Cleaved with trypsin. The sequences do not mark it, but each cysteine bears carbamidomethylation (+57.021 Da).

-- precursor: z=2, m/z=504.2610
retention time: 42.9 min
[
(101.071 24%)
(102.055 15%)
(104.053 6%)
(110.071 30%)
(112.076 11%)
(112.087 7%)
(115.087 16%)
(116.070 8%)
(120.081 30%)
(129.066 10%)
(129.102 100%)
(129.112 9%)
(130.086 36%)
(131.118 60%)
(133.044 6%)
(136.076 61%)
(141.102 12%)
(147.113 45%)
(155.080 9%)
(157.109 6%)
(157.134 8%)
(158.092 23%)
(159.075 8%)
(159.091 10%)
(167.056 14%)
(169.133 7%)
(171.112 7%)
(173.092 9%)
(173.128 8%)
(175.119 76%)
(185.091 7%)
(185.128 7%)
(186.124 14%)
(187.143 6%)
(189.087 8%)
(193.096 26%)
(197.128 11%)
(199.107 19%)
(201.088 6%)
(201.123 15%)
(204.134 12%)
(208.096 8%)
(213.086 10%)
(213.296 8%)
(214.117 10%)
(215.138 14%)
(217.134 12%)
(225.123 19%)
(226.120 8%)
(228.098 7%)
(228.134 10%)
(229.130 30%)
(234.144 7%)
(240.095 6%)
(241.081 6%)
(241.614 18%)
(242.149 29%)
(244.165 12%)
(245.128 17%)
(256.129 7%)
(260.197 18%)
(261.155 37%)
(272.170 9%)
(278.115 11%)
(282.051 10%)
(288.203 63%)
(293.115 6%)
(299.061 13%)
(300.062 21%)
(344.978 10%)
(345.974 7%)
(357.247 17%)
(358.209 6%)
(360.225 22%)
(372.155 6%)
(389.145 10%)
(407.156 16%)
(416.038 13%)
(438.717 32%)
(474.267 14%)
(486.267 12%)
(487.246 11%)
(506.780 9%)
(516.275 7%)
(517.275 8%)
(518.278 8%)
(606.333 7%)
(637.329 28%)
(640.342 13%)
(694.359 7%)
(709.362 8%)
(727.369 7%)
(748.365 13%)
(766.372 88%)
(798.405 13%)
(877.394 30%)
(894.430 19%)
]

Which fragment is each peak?
147.113 y1, 204.134 y2, 261.155 y3, 360.225 y4, 474.267 y5, 637.329 y6, 766.372 y7, 894.430 y8, 242.149 b2, 129.102 y1-H2O, 130.086 y1-NH3, 186.124 y2-H2O, 748.365 y7-H2O, 438.717 y8-H2O++, 225.123 b2-NH3, 214.117 internal VGG, 389.145 internal EYN-H2O, 407.156 internal EYN, 101.071 imm. Q, 102.055 imm. E, 136.076 imm. Y

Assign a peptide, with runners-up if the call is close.
LQEYNVGGK
Confidence in the match: very strong

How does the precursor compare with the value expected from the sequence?
m/z (calc) = 504.2615; error = -0.9 ppm.

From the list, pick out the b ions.
b2.